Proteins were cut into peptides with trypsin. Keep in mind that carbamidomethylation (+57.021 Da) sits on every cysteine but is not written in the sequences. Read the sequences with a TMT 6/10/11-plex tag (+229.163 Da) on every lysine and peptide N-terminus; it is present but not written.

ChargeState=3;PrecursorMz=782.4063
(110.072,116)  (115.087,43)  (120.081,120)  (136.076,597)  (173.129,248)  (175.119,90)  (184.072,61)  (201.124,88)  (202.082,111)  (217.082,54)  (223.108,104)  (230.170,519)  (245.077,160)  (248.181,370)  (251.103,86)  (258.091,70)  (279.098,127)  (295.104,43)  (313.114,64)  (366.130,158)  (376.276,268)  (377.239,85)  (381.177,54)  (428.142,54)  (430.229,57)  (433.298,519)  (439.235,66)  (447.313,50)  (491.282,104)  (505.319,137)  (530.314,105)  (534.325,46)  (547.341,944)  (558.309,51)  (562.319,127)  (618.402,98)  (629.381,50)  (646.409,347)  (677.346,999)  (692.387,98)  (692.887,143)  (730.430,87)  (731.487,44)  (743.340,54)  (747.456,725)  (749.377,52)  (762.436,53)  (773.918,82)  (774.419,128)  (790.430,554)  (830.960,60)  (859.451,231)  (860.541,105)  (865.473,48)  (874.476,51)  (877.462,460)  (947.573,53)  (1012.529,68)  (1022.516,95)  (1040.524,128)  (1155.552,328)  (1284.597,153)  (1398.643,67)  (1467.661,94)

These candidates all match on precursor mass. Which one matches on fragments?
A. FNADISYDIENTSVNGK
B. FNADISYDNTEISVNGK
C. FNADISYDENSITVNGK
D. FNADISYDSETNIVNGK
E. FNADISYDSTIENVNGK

Answer: C, FNADISYDENSITVNGK.

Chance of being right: 99%
Peak identities: 376.276 is y1 | 433.298 is y2 | 547.341 is y3 | 646.409 is y4 | 747.456 is y5 | 860.541 is y6 | 947.573 is y7 | 377.239 is b1 | 491.282 is b2 | 562.319 is b3 | 677.346 is b4 | 790.430 is b5 | 877.462 is b6 | 1040.524 is b7 | 1155.552 is b8 | 1284.597 is b9 | 1398.643 is b10 | 530.314 is y3-NH3 | 629.381 is y4-NH3 | 730.430 is y5-NH3 | 859.451 is b6-H2O | 1022.516 is b7-H2O | 1467.661 is b11-H2O | 534.325 is a3 | 762.436 is a5 | 1012.529 is a7 | 173.129 is int. IS-CO | 184.072 is int. NS-H2O | 201.124 is int. IS | 202.082 is int. NS | 217.082 is int. DE-CO | 223.108 is int. SY-CO | 245.077 is int. DE | 251.103 is int. SY | 279.098 is int. YD | 366.130 is int. SYD | 120.081 is imm F | 136.076 is imm Y | 230.170 is intact tag